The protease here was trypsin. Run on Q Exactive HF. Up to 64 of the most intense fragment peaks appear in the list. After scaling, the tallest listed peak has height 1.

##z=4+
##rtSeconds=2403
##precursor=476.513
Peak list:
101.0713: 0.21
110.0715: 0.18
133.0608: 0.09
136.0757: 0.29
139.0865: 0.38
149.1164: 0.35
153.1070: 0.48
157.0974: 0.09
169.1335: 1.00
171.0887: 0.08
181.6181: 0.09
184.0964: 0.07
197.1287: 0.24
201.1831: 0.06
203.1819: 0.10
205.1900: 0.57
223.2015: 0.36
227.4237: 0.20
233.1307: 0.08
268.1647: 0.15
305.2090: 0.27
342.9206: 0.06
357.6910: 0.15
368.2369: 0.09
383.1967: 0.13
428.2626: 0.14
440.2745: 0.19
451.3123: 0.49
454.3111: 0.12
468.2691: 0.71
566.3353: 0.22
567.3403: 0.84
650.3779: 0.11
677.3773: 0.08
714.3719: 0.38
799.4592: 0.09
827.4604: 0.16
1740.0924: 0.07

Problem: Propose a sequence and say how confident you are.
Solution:
  [iTRAQ8plex]-YVM[Oxidation]LPVADQDK[iTRAQ8plex], 0.99

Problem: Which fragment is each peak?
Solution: 451.3123: y1; 566.3353: y2; 468.2691: b1; 567.3403: b2; 714.3719: b3; 827.4604: b4; 677.3773: y3-NH3; 650.3779: b3-CH4SO; 440.2745: a1; 799.4592: a4; 268.1647: int PVA; 101.0713: imm Q; 136.0757: imm Y; 305.2090: intact tag